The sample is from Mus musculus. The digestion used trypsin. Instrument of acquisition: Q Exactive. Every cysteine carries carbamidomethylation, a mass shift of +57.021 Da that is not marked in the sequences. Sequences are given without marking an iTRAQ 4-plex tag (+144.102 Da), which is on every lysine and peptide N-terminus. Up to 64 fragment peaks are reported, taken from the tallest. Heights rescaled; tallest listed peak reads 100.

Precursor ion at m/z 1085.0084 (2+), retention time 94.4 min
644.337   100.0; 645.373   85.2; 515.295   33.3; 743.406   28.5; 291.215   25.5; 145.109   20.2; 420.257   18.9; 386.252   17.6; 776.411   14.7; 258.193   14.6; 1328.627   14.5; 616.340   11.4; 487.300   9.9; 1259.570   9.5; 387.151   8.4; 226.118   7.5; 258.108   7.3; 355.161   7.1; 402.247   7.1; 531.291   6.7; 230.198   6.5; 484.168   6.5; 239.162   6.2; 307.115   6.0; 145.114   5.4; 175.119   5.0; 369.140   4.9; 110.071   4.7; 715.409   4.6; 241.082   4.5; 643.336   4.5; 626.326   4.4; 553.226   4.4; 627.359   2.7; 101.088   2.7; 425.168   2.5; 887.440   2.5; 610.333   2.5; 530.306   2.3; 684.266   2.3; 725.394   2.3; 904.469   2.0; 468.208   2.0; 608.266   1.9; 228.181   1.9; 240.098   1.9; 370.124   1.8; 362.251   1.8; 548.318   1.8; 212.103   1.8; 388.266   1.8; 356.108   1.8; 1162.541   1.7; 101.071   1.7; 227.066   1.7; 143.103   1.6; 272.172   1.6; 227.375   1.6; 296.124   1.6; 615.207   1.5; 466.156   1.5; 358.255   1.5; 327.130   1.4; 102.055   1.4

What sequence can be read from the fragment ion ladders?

Precursor record: m/z 1085.0084 | charge 2+ | neutral mass 2168.002 Da.

y series, read from the C-terminus, beginning at water plus a proton (19.018):
y1 291.215: +272.197 = K(+144.10)
y2 420.257: +129.042 = E
y3 548.318: +128.061 = Q
y4 645.373: +97.055 = P
y5 776.411: +131.038 = M
y6 904.469: +128.058 = Q
From the last y ion to the whole peptide (MH+): 1264.54 = an open gap

b fragments, read from the N-terminus, starting with one proton (1.007):
b1 258.193: +257.186 = L/I with the terminal +144.10
b2 386.252: +128.059 = Q
b3 515.295: +129.043 = E
b4 644.337: +129.042 = E
b5 743.406: +99.069 = V

The complement of y 904.469 lies 522.14 from b 743.406: an open gap

Sequence with mass gaps: LQEEV[522.14 Da]QMPQEK. Each L may be isoleucine.

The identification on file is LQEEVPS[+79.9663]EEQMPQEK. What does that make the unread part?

The gap of 522.14 is PS[+79.9663]EE, calculated 522.136.
The peptide's calculated mass is 2167.995 Da.

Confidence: 99%
Marked peaks: [(101.071, "immonium Q"), (102.055, "immonium E"), (145.109, "cleaved tag"), (226.118, "int PQ"), (230.198, "a1"), (240.098, "int QE-H2O"), (258.108, "int QE"), (258.193, "b1"), (291.215, "y1"), (355.161, "int PQE"), (358.255, "a2"), (369.140, "int QEE-H2O"), (386.252, "b2"), (387.151, "int QEE"), (402.247, "y2-H2O"), (420.257, "y2"), (487.300, "a3"), (515.295, "b3"), (530.306, "y3-H2O"), (531.291, "y3-NH3"), (548.318, "y3"), (616.340, "a4"), (626.326, "b4-H2O"), (627.359, "y4-H2O"), (644.337, "b4"), (645.373, "y4"), (715.409, "a5"), (725.394, "b5-H2O"), (743.406, "b5"), (776.411, "y5"), (887.440, "y6-NH3"), (904.469, "y6"), (1328.627, "y10-H3PO4")]